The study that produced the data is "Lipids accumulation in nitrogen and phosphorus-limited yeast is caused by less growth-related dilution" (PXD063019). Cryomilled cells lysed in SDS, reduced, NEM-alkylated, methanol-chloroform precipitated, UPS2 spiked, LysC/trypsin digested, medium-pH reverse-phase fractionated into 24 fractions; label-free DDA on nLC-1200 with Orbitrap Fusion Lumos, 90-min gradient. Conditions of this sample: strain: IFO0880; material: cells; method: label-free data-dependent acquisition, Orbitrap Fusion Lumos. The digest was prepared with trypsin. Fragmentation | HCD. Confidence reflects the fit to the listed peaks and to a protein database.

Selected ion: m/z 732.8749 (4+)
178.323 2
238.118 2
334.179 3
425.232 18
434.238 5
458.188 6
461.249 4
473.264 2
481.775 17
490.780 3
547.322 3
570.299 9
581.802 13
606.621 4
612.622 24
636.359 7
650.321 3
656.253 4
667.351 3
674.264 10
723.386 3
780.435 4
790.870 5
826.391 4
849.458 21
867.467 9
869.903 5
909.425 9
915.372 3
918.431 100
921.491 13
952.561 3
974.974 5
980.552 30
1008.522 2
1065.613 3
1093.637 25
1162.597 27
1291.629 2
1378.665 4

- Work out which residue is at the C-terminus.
  Arginine, R.

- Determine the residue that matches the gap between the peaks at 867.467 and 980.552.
  Observed 113.085, residue mass 113.084, matched to leucine or isoleucine (L/I).

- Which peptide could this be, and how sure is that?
  RALNDPLSLLPSASDSEPGSPTSPHLNR
How sure: near certain

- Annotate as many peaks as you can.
  334.179 -> b6^2, 425.232 -> b8-H2O^2, 434.238 -> b8^2, 458.188 -> internal PSASD, 461.249 -> y8^2, 481.775 -> b9-H2O^2, 490.780 -> b9^2, 547.322 -> b10^2, 570.299 -> b5, 581.802 -> y11^2, 612.622 -> y18^3, 636.359 -> y5, 650.321 -> y19^3, 667.351 -> b6, 723.386 -> y6, 780.435 -> b7, 790.870 -> y15^2, 826.391 -> y16^2, 849.458 -> b8-H2O, 867.467 -> b8, 869.903 -> y17^2, 909.425 -> y18-H2O^2, 918.431 -> y18^2, 921.491 -> y8, 952.561 -> a9, 974.974 -> y19^2, 980.552 -> b9, 1008.522 -> y9, 1093.637 -> b10, 1162.597 -> y11, 1291.629 -> y12, 1378.665 -> y13

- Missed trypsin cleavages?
  The chain stayed uncut after R1, which makes 1.